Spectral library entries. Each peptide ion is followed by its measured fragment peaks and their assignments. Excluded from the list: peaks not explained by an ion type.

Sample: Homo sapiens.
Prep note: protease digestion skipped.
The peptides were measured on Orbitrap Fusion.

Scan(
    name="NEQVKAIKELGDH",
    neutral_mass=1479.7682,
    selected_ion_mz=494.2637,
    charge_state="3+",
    mz_values=[101.070, 102.055, 110.071, 156.077, 200.140, 216.098, 226.082, 228.134, 244.092, 271.104, 328.125, 372.151, 441.208, 552.241, 570.252, 610.344, 619.351, 653.328, 670.350, 674.865, 698.348, 783.440, 811.429, 882.467, 992.555, 1010.563, 1091.628, 1109.630, 1219.676, 1220.669, 1348.719, 1366.728, 1480.776],
    intensity_values=[10, 15, 24, 77, 6, 30, 10, 6, 23, 11, 41, 16, 56, 53, 62, 15, 9, 12, 21, 9, 82, 9, 28, 72, 8, 68, 10, 37, 6, 100, 25, 27, 31],
    ann=["Imm-Q", "Imm-E", "Imm-H", "y1", "KA internal", "a2", "b2-18", "QV internal", "b2", "y2", "y3", "b3", "y4", "y5-18", "y5", "y11-18^2+", "y11^2+", "b6-17", "b6", "y12-18^2+", "y6", "b7", "y7", "y8", "y9-18", "y9", "y10-18", "y10", "y11-18", "y11-17", "y12-18", "y12", "precursor"]
)
Match confidence: confident, 99%

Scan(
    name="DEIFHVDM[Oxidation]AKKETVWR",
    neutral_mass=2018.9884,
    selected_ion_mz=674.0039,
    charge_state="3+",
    mz_values=[110.071, 120.081, 175.119, 217.082, 245.077, 358.161, 554.951, 561.316, 582.811, 592.646, 640.329, 642.291, 652.669, 657.862, 689.859, 690.358, 818.450, 888.466, 946.537, 1215.645, 1451.775, 1515.768, 1598.841, 1662.841],
    intensity_values=[3, 4, 4, 6, 35, 7, 18, 13, 8, 6, 6, 9, 35, 17, 8, 29, 35, 7, 7, 8, 47, 100, 45, 72],
    ann=["Imm-H", "Imm-F", "y1", "a2", "b2", "b3", "y13^3+", "y4", "y9^2+", "y14^3+", "y10^2+", "b5", "precursor-64^3+", "y11-64^2+", "y11^2+", "y5", "y6", "y14^2+", "y7", "y10-64", "y12-64", "y12", "y13-64", "y13"]
)
Match confidence: confident, 99%

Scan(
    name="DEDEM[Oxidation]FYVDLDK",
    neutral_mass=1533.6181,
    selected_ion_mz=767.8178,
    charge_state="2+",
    mz_values=[102.055, 129.102, 130.086, 136.075, 147.112, 217.081, 245.077, 262.139, 295.111, 360.104, 375.223, 392.112, 489.146, 490.250, 589.321, 752.380, 899.455, 982.485, 1046.482, 1096.415, 1111.523, 1175.530, 1290.548],
    intensity_values=[5, 6, 6, 4, 18, 44, 45, 35, 10, 29, 25, 13, 11, 69, 48, 86, 100, 27, 36, 9, 17, 11, 23],
    ann=["Imm-E", "y1-18", "y1-17", "Imm-Y", "y1", "a2", "b2", "y2", "M[Oxidation]F internal", "b3", "y3", "DEM[Oxidation] internal", "b4", "y4", "y5", "y6", "y7", "y8-64", "y8", "b9-64", "y9-64", "y9", "y10"]
)
Match confidence: confident, 99%

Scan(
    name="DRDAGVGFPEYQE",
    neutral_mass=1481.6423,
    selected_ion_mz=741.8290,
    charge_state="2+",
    mz_values=[101.071, 102.055, 120.080, 136.075, 199.107, 227.103, 258.108, 259.091, 276.118, 292.129, 390.166, 422.155, 439.182, 518.224, 568.231, 586.294, 614.286, 665.273, 671.309, 790.382, 818.379, 1016.474, 1044.473, 1179.538, 1207.536],
    intensity_values=[1, 1, 1, 16, 4, 13, 14, 4, 5, 11, 10, 3, 4, 12, 3, 9, 8, 22, 17, 53, 100, 11, 74, 12, 22],
    ann=["Imm-Q", "Imm-E", "Imm-F", "Imm-Y", "PE-28 internal", "PE internal", "y2-18", "y2-17", "y2", "YQ internal", "PEY internal", "y3-17", "y3", "PEYQ internal", "y4", "a6", "b6", "y5", "b7", "a8", "b8", "a10", "b10", "a11", "b11"]
)
Match confidence: confident, 99%

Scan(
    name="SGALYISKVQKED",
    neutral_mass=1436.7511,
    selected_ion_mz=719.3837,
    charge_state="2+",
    mz_values=[136.076, 145.061, 216.098, 216.134, 228.134, 245.077, 249.160, 277.155, 301.187, 311.171, 329.181, 391.182, 443.260, 464.249, 474.234, 492.245, 501.232, 502.214, 519.240, 577.334, 605.329, 618.309, 643.857, 710.869, 746.402, 815.423, 816.410, 833.437, 901.515, 919.523, 928.512, 929.493, 946.517, 1047.583, 1109.580, 1222.663, 1304.716, 1350.730, 1437.757],
    intensity_values=[5, 10, 59, 4, 3, 9, 8, 6, 14, 3, 22, 17, 4, 16, 6, 28, 4, 3, 10, 4, 6, 12, 3, 3, 15, 4, 2, 70, 4, 18, 3, 6, 79, 20, 100, 18, 22, 4, 69],
    ann=["Imm-Y", "b2", "b3", "SK internal", "VQ internal", "y2-18", "LY-28 internal", "LY internal", "a4", "b4-18", "b4", "y3", "SKVQ internal", "a5", "b5-18", "b5", "y4-18", "y4-17", "y4", "a6", "b6", "y5", "b12-18^2+", "precursor-17^2+", "y6", "y7-18", "y7-17", "y7", "b9-18", "b9", "y8-18", "y8-17", "y8", "b10", "y9", "y10", "b12", "y12", "precursor"]
)
Match confidence: confident, 99%

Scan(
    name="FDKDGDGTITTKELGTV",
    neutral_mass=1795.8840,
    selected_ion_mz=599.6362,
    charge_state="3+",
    mz_values=[118.086, 120.081, 131.081, 159.076, 201.123, 219.133, 230.149, 235.107, 258.145, 263.101, 371.229, 409.671, 415.734, 460.240, 472.278, 506.224, 628.366, 646.378, 678.271, 729.414, 735.293, 747.426, 789.886, 818.331, 830.461, 836.339, 848.472, 931.413, 949.426, 961.552, 1032.467],
    intensity_values=[26, 19, 3, 8, 2, 17, 3, 3, 7, 3, 6, 9, 7, 19, 6, 13, 4, 30, 24, 16, 15, 42, 7, 83, 40, 75, 100, 15, 18, 7, 4],
    ann=["y1", "Imm-F", "GT-28 internal", "GT internal", "y2-18", "y2", "TK internal", "a2", "y3-18", "b2", "y4-18", "b8-18^2+", "y8-18^2+", "TTKE internal", "y9-18^2+", "b4", "y6-18", "y6", "b6", "y7-18", "b7", "y7", "b15^2+", "b8-18", "y8-18", "b8", "y8", "b9-18", "b9", "y9", "b10-18"]
)
Match confidence: confident, 99%